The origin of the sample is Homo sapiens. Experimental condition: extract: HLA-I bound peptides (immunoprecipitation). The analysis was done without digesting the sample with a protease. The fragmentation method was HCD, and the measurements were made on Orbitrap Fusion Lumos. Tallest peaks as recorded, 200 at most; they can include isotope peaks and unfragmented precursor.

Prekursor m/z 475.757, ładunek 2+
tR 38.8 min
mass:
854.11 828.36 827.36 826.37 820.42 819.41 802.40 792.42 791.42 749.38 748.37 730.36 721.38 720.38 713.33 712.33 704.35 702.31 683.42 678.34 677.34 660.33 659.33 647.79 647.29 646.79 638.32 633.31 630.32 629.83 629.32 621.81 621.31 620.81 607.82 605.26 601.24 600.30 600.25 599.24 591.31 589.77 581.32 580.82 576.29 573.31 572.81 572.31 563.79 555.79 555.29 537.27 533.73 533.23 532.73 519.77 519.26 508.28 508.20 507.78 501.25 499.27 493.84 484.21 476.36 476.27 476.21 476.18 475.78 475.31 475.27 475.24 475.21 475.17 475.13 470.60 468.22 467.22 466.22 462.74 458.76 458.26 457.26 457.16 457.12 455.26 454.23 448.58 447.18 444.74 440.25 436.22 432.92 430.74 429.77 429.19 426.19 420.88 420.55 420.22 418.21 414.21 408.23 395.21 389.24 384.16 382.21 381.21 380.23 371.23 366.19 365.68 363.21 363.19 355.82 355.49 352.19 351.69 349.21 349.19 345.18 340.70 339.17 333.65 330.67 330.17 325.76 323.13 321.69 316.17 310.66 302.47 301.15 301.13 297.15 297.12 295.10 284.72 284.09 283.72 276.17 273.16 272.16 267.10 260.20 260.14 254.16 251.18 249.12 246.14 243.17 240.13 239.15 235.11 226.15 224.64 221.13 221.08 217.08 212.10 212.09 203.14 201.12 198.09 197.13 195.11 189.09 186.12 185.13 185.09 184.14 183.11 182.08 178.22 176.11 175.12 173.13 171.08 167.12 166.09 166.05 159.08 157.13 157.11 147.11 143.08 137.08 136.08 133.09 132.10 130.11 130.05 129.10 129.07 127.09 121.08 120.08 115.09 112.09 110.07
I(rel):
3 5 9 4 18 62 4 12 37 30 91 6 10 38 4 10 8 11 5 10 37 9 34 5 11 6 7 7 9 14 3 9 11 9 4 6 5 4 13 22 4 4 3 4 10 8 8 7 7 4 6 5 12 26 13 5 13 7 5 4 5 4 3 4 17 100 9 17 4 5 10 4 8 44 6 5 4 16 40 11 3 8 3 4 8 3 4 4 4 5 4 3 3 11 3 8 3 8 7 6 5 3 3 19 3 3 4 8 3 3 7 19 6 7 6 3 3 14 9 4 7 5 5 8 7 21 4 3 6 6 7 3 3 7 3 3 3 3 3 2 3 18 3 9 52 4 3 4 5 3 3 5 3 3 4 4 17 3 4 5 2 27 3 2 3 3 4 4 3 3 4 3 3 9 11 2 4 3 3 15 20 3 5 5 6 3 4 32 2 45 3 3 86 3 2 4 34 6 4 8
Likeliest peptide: RQYAGTAAL (99%)
Modifications: none; Molecular formula: C41H67N13O13; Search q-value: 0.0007; Protein match: Phosphatidylinositide phosphatase SAC2 (INPP5F, Q9Y2H2); Location: 514-522; Protein's organism: Homo sapiens; Order taken from the database: R1-A4
Fragment ions: 748.37 b7, 819.41 b8, 132.10 y1, 720.38 a7, 791.42 a8, 677.34 b6, 659.33 b6-H2O, 136.08 Y immonium, 749.38 b7 M+1, 203.14 y2, 330.17 b6-H2O++, 365.68 b7-H2O++, 820.42 b8 M+1, 519.26 b4, 792.42 a8 M+1, 721.38 a7 M+1, 678.34 b6 M+1, 576.29 b5, 660.33 b6-H2O M+1, 366.19 b7-H2O++ M+1, 330.67 b6-H2O++ M+1, 730.36 b7-H2O, 339.17 b6++, 260.14 b4++, 137.08 Y immonium M+1, 112.09 R-NH3 immonium, 301.15 internal AGTA, 185.13 y2-H2O